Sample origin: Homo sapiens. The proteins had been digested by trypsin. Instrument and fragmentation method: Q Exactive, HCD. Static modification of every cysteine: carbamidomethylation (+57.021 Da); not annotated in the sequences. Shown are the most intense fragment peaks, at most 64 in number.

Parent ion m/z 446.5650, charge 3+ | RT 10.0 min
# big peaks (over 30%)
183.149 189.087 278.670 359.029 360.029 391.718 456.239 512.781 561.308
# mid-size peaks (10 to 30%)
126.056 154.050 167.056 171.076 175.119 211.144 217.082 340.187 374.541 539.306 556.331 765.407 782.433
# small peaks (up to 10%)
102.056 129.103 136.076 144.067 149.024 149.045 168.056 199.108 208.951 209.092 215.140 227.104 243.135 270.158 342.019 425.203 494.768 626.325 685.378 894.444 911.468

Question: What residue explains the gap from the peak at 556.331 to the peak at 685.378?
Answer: Gap of 129.047 observed, consistent with residue mass 129.043 for glutamate (E).

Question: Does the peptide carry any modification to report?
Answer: No, none to report.

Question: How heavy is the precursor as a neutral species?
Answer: 1336.673 Da, i.e. (m/z − 1.00728) × 3.

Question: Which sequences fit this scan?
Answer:
* SEPLEPEPGRAR - confident, 99%

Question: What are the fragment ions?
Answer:
- 102.056: immonium E
- 175.119: y_1
- 183.149: PL-28 internal
- 189.087: a_2
- 199.108: EP-28 internal
- 209.092: EP-18 internal
- 211.144: PL internal
- 215.140: LE-28 internal
- 217.082: b_2
- 227.104: EP internal
- 243.135: LE internal
- 270.158: y_5-17^2
- 278.670: y_5^2
- 340.187: EPL internal
- 374.541: y_10^3
- 391.718: y_7^2
- 456.239: y_8^2
- 512.781: y_9^2
- 539.306: y_5-17
- 556.331: y_5
- 561.308: y_10^2
- 685.378: y_6
- 765.407: y_7-17
- 782.433: y_7
- 894.444: y_8-17
- 911.468: y_8